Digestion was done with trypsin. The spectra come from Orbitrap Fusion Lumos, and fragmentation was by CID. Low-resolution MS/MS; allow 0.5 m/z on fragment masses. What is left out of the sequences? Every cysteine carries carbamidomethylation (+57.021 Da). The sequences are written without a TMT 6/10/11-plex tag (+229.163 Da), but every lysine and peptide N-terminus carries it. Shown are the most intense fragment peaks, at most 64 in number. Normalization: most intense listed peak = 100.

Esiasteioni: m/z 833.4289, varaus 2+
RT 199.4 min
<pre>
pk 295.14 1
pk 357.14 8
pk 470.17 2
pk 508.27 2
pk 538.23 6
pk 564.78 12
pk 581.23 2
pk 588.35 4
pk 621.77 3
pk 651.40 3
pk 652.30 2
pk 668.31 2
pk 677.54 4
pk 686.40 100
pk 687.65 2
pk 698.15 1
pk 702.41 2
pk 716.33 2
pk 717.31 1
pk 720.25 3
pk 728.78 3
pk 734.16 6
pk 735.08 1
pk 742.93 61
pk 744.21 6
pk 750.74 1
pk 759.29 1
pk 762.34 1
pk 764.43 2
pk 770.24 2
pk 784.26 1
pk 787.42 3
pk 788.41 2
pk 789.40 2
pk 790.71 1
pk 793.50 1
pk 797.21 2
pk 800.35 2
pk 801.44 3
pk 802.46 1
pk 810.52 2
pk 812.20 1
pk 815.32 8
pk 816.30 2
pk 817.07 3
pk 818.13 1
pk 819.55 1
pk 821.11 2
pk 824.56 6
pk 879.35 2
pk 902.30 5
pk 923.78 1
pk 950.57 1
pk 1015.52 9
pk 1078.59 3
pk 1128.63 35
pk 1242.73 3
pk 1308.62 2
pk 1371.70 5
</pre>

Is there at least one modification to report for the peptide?
The answer is no.

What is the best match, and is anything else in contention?
QTEQADLINELY [99%]

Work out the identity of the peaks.
1128.63: b8, 1015.52: b7, 824.56: precursor-18(2+), 538.23: y4, 1371.70: b10, 588.35: b3, 1242.73: b9, 787.42: b5, 1078.59: y9, 651.40: y5, 764.43: y6, 788.41: b5+i, 652.30: y5+i, 295.14: y2